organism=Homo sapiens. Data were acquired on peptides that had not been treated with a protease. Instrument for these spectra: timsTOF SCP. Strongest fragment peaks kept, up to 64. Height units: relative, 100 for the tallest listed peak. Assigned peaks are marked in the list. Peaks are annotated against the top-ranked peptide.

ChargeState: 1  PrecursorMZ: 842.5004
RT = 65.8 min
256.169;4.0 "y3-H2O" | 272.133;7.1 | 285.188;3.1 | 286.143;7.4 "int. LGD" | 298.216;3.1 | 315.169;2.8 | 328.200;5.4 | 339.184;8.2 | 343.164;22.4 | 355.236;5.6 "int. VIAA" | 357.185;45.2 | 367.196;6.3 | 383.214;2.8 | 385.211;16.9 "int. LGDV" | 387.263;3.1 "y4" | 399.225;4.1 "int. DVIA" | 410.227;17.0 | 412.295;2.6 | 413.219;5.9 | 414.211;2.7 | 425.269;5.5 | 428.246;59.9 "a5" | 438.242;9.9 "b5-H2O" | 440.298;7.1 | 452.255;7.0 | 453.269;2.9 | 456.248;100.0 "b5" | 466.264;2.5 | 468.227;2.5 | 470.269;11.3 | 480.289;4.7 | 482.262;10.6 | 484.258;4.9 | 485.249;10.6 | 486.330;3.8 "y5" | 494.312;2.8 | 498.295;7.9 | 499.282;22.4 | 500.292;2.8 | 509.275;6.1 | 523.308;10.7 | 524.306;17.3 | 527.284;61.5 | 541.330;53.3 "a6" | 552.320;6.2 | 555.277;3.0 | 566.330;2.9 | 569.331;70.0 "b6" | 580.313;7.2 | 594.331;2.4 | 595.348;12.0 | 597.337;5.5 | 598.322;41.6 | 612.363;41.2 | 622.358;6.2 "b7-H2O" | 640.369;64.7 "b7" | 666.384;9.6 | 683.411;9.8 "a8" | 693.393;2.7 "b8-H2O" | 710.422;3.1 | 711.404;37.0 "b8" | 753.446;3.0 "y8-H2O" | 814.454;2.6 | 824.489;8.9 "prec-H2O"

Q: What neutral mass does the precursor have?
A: 841.493 Da, calculated as (m/z − 1.00728) × 1.

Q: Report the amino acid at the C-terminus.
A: It is leucine or isoleucine (L/I).

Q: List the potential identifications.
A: ALGDVIAAL
Certainty: 90%
Lower-ranked matches: GIADVLAAL [10%]

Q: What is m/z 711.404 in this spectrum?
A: Identity of m/z 711.404: b8 - the first 8 residues (ALGDVIAA), charge 1+.

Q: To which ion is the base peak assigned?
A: For m/z 456.248, the assignment is b5: the first 5 residues (ALGDV), charge 1+.

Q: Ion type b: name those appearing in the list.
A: b5, b6, b7 and b8.

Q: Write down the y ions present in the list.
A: y4 and y5.